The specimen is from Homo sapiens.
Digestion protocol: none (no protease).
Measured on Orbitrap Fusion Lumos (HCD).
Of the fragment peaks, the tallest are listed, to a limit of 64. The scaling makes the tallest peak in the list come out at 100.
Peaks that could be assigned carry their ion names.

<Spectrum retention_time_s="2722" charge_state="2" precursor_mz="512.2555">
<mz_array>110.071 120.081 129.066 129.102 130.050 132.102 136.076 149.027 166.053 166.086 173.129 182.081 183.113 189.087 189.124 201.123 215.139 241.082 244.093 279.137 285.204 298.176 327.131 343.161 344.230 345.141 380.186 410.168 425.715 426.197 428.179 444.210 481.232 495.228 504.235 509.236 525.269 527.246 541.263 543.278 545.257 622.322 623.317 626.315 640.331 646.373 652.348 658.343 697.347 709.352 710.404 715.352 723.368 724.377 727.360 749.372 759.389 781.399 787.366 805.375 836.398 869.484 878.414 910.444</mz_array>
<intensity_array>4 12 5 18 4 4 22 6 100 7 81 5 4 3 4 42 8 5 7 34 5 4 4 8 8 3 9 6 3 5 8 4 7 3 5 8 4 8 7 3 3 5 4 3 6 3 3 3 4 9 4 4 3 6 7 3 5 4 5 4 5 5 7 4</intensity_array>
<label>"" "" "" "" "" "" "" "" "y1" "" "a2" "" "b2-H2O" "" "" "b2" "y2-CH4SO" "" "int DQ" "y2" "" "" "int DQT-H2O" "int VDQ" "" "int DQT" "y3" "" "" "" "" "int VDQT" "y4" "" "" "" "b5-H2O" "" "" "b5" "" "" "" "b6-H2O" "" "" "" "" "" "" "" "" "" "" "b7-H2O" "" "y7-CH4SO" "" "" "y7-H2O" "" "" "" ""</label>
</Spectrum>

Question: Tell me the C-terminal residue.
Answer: Methionine, i.e. M.

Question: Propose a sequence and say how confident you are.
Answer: TVVDQTTLM(+15.99) - 0.99

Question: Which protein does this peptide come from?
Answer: Transformation/transcription domain-associated protein (TRRAP, Q9Y4A5), residues 10 to 18.

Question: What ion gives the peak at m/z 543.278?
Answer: What appears at m/z 543.278 is b5, namely the first 5 residues (TVVDQ), charge 1+.